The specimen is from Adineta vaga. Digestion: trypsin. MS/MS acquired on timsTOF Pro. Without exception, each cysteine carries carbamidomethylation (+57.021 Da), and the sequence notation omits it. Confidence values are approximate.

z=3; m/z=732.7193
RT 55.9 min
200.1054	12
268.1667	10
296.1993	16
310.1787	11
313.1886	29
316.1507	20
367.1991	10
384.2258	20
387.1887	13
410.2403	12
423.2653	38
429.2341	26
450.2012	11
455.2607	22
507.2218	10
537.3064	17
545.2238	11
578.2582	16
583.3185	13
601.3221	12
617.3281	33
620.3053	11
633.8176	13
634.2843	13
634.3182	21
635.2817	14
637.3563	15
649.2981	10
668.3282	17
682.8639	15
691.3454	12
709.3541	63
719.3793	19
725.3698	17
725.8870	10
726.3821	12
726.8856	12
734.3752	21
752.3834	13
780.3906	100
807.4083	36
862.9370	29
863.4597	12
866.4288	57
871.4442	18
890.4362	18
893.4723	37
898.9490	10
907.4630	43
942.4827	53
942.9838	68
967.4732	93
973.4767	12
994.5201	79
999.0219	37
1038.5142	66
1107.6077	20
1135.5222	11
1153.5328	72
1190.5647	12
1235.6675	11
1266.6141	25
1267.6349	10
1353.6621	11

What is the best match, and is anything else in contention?
AQIAAQYSGAQLTVAGEDKFK
Chance of being right: 0.99

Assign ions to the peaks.
200.11 b2 | 313.19 b3 | 367.20 b4-NH3 | 384.23 b4 | 450.20 int. AQYS | 455.26 b5 | 537.31 y4 | 583.32 b6 | 725.89 y14^2 | 726.38 y14^2 M+1 | 726.89 y14^2 M+2 | 807.41 y15^2 | 862.94 y16-NH3^2 | 871.44 y16^2 | 890.44 b9 | 893.47 y8 | 942.48 y18^2 | 942.98 b19-H2O^2 | 994.52 y9 | 999.02 y19^2 | 1107.61 y10 | 1235.67 y11